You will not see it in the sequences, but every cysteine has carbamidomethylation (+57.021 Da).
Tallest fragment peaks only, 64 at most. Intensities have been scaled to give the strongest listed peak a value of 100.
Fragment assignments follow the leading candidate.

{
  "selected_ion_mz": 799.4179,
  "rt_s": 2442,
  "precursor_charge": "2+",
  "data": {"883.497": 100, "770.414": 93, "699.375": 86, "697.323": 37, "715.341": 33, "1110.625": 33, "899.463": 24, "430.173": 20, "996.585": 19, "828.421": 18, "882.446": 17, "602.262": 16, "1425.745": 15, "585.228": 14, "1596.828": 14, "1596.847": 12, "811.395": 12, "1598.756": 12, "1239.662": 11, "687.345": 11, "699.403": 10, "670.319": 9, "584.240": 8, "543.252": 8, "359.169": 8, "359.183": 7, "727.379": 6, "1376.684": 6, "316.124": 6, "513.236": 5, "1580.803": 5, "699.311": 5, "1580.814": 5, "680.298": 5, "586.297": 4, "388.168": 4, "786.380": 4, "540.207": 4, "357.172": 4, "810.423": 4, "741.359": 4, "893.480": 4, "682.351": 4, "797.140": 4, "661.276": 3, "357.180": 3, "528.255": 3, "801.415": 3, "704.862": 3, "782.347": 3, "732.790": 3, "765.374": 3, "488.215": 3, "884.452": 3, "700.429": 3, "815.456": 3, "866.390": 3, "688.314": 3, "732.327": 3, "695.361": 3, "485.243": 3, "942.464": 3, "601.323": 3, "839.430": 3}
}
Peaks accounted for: y6+ = 699.375, y7+ +A = 770.414, y8+ +I = 883.497, y9+ +I = 996.585, y10+ +N = 1110.625, y11+ +E = 1239.662, y12+ +W = 1425.745, b3+ +TAW = 359.169, b4+ +E = 488.215, b5+ +N = 602.262, b6+ +I = 715.341, b7+ +I = 828.421, b8+ +A = 899.463, y6-NH3+ = 682.351, y12-NH3++ = 704.862, b5-H2O+ = 584.240, b5-NH3+ = 585.228, b6-H2O+ = 697.323, b7-H2O+ = 810.423, b7-NH3+ = 811.395, b8-NH3+ = 882.446, a6+ = 687.345, internal WEN = 430.173, internal WENI = 543.252
Top candidate: TAWENIIAPQLDAR
Reliability: 99%
PTMs: none | Formula: C71H112N20O22 | Calculated monoisotopic mass: 1596.8260 Da | Precursor mass error: -3.0 ppm | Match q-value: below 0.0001 | Organism: Escherichia coli | Precursor neutral mass: 1596.821 Da | Residues whose order the peaks leave open: T1-A2, P9-R14

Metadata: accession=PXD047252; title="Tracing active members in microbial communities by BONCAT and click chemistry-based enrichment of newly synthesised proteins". The study covers Saccharomyces cerevisiae and Escherichia coli str. K-12 substr. W3110. The sample: extract: newly synthesised protein eluate (amino acid-blocked streptavidin beads). Proteolytic enzyme: trypsin. Tandem mass spectra were obtained on Bruker Daltonics timsTOF series.